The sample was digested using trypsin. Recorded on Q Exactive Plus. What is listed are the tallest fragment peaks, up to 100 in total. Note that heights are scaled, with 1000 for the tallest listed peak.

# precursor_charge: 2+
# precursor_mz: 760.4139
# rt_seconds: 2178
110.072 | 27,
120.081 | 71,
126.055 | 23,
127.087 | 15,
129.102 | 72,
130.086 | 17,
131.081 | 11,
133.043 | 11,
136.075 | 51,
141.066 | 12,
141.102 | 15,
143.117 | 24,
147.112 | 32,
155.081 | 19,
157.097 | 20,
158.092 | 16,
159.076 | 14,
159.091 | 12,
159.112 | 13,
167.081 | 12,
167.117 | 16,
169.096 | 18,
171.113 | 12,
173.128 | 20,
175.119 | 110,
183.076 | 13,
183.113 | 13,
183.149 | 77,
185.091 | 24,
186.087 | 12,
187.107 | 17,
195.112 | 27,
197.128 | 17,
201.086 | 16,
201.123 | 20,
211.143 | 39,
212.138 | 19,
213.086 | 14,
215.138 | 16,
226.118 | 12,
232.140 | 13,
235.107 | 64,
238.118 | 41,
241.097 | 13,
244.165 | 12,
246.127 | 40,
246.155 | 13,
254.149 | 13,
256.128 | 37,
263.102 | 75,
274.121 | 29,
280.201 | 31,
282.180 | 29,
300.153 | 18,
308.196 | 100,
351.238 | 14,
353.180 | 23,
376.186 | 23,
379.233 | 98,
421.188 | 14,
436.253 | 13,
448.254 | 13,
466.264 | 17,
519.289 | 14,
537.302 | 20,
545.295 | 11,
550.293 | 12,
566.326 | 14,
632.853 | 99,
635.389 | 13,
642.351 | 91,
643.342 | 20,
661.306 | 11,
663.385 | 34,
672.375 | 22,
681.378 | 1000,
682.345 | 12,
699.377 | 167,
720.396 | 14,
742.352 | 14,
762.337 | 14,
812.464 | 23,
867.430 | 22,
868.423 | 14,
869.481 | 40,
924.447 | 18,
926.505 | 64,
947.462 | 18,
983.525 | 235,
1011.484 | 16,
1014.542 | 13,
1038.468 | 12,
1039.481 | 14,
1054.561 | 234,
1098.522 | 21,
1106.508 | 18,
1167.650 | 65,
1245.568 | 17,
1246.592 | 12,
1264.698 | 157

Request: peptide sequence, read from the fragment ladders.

Precursor: m/z 760.4139; charge: 2+; neutral mass: 1518.813 Da.

y series, C-terminal end first, starting from the mass of water plus a proton (19.018):
y1 175.119: +156.101 = R
y2 246.155: +71.036 = A
y4 448.254: +202.099 = tentatively T + T
y6 642.351: +194.097 = a gap that may be G + H, or P + P (this step gives no order)
y7 699.377: +57.026 = G
y8 812.464: +113.087 = L/I
y9 869.481: +57.017 = G
y10 926.505: +57.024 = G
y11 983.525: +57.020 = G
y12 1054.561: +71.036 = A
y13 1167.650: +113.089 = L/I
y14 1264.698: +97.048 = P
MH+ - last y ion: 255.12 = an open gap

We read the b series from the N-terminus, starting from a proton (1.007):
b2 159.076: +158.069 = a gap that may be A + S, or G + T (this step gives no order)
b3 256.128: +97.052 = P
b4 353.180: +97.052 = P
b5 466.264: +113.084 = L/I
b6 537.302: +71.038 = A

Putting the steps together: (158.069 Da)PPLAGGGLG(194.097 Da)(202.099 Da)AR. This is not a full sequence. Mass does not tell L from I, so L stands for either.

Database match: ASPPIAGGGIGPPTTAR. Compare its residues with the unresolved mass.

AS accounts for the 158.069 gap (calc. 158.069).
PP accounts for the 194.097 gap (calc. 194.106).
TT accounts for the 202.099 gap (calc. 202.095).
Peptide mass: 1518.815 Da (calculated).

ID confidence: secure
Peaks accounted for: {"681.38": "y15^2", "983.53": "y11", "1054.56": "y12", "699.38": "y7", "1264.70": "y14", "175.12": "y1", "308.20": "int. PPI", "632.85": "y14^2", "379.23": "int. PPIA", "642.35": "y6", "183.15": "int. PI-CO", "1167.65": "y13", "926.51": "y10", "238.12": "b3-H2O", "869.48": "y9", "211.14": "int. PI", "256.13": "b3", "282.18": "int. PIA", "195.11": "int. PP", "143.12": "int. GI-CO", "185.09": "int. SP", "353.18": "b4", "812.46": "y8", "672.38": "y15-H2O^2", "157.10": "int. SP-CO", "537.30": "b6", "155.08": "int. GP", "300.15": "int. PTT", "466.26": "b5", "158.09": "y1-NH3", "167.12": "int. PP-CO", "127.09": "int. GP-CO", "519.29": "b6-H2O", "159.08": "b2", "448.25": "y4", "436.25": "int. PPIAG", "246.16": "y2", "171.11": "int. GI", "186.09": "int. AGG", "682.35": "y7-NH3", "141.07": "b2-H2O", "167.08": "int. SP-H2O", "131.08": "a2"}